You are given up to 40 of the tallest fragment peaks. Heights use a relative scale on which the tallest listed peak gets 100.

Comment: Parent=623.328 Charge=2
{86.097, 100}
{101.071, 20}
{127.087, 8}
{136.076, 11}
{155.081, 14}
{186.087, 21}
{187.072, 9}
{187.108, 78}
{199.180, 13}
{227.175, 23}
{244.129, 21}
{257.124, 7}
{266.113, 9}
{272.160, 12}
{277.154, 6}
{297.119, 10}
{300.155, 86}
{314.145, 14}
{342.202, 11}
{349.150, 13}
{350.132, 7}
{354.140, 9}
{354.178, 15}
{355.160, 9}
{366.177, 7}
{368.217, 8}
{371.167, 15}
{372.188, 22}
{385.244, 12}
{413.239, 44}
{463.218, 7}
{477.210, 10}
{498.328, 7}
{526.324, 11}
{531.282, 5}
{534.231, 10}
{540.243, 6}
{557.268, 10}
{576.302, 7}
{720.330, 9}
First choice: ADILLYGQQGPA
Probability: 99%
Could also be: none
Mods: none
Chemical formula: C56H88N14O18
Monoisotopic mass: 1244.6401 Da
Backbone bonds with an ion: 8 of 11
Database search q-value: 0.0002
Protein: Soluble lytic murein transglycosylase SdpA (sdpA, A0A0H3C7P1)
Species: Caulobacter vibrioides
Measured neutral mass: 1244.641 Da
Specificity: one end was not made by the enzyme
Annotated peaks: 187.108 = y2; 244.129 = y3; 372.188 = y4; 557.268 = y6; 720.330 = y7; 187.072 = b2; 300.155 = b3; 413.239 = b4; 526.324 = b5; 354.178 = y4-18; 355.160 = y4-17; 540.243 = y6-17; 272.160 = a3; 385.244 = a4; 498.328 = a5; 127.087 = int GP-28; 155.081 = int GP; 186.087 = int GQ; 199.180 = int IL-28; 227.175 = int IL; 257.124 = int QQ; 277.154 = int LY; 314.145 = int GQQ; 342.202 = int DIL; 349.150 = int YGQ; 371.167 = int GQQG; 477.210 = int YGQQ; 86.097 = L/I immonium; 101.071 = Q immonium; 136.076 = Y immonium

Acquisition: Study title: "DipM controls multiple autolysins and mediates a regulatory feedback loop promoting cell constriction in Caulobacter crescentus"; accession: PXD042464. Species: Caulobacter vibrioides. The sample: strain: NA1000 derivative; material: cells; extract: anti-FLAG co-immunoprecipitation after formaldehyde crosslinking. Digestion of the proteins employed trypsin. The mass spectrometer used was Q Exactive Plus, with HCD as the fragmentation method.